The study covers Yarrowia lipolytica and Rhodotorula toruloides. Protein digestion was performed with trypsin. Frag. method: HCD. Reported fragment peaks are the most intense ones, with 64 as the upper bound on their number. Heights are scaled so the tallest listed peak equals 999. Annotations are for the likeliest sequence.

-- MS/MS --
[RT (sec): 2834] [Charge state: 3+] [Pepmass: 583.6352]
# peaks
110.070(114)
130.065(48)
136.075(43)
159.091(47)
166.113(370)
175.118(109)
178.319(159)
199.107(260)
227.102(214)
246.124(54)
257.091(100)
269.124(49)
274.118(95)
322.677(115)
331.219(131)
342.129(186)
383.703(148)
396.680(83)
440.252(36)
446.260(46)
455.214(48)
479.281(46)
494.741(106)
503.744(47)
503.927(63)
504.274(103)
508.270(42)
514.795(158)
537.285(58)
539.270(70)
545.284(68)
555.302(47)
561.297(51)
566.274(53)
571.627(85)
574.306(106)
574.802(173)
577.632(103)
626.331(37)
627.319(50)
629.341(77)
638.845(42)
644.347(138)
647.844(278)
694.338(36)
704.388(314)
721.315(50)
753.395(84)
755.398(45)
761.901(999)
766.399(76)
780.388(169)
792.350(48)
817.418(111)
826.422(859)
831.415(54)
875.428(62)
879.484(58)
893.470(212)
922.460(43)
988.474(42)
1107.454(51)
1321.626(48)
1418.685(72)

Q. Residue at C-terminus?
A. Residue: arginine (R).

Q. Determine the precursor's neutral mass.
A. 1747.884 Da, the result of (m/z minus 1.00728) times 3.

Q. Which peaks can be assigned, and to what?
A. 761.901 (y13++), 826.422 (y14++), 166.113 (y2++), 704.388 (y12++), 647.844 (y11++), 199.107 (a2+), 227.102 (b2+), 342.129 (b3+), 514.795 (y9++), 644.347 (y5+), 331.219 (y2+), 322.677 (y5++), 110.070 (imm. H), 817.418 (y14-H2O++), 175.118 (y1+), 494.741 (b9-H2O++), 577.632 (prec-H2O+++), 753.395 (y13-NH3++), 396.680 (b7++), 1418.685 (b13+), 721.315 (b6+), 627.319 (y5-NH3+), 792.350 (b7+), 455.214 (b4+), 503.744 (b9++), 479.281 (y8++), 988.474 (b9-H2O+), 508.270 (y13+++), 638.845 (y11-H2O++), 626.331 (y5-H2O+)

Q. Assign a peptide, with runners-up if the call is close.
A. PEDLEHALTVPTDRR, probability 99%